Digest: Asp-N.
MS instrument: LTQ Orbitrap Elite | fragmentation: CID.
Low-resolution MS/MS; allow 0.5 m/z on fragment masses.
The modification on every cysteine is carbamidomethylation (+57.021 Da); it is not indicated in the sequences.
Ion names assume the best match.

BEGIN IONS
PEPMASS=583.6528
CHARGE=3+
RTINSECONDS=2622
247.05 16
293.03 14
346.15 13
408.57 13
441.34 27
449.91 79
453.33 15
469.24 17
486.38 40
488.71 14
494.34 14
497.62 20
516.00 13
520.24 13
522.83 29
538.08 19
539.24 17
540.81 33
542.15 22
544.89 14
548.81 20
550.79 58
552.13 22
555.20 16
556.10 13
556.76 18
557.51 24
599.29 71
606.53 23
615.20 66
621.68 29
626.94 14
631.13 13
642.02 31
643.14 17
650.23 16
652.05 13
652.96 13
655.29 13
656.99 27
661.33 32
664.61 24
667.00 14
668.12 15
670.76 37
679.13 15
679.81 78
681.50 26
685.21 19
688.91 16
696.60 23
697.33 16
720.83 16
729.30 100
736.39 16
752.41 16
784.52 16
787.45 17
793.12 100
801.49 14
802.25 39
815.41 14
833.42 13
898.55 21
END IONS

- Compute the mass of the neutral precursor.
  1747.937 Da; that is (m/z − 1.00728) times 3.

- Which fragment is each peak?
  801.49 = y7; 898.55 = y8 +P; 449.91 = y8++; 550.79 = y10++ +TT; 679.81 = y12++ +EK; 729.30 = y13++ +V; 486.38 = y13+++; 540.81 = y14+++ +Y; 293.03 = b2 +EY; 802.25 = b14++; 793.12 = b14-H2O++; 615.20 = y11++ or y5

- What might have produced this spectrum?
  1. EYVEKTTPGEKKVLQ [99%]

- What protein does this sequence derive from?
  Valine--tRNA ligase (vas2, O75005), residues 73 to 87.